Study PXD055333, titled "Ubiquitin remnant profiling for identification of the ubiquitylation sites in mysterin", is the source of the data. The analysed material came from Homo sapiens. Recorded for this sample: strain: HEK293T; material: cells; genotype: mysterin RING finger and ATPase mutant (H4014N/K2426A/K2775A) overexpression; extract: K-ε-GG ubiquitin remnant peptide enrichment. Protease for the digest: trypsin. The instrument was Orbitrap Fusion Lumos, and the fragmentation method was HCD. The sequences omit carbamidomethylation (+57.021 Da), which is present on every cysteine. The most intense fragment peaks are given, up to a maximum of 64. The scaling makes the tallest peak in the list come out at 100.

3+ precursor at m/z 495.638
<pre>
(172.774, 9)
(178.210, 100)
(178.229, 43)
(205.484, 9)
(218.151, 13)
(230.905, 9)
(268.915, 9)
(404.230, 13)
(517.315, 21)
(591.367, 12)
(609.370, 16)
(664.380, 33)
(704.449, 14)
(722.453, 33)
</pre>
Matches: {"ELRPLLVFIWAK": 0.99}
PTMs: none | Elemental formula: C74H117N17O15 | Calculated monoisotopic mass: 1483.8915 Da | Precursor neutral mass: 1483.892 Da | Residues whose order the peaks leave open: E1-L5, A11-K12
Assignments: y2+ at 218.151; y3+ at 404.230; y4+ at 517.315; y5+ at 664.380; b5+ at 609.370; b6+ at 722.453; b5-H2O+ at 591.367; b6-H2O+ at 704.449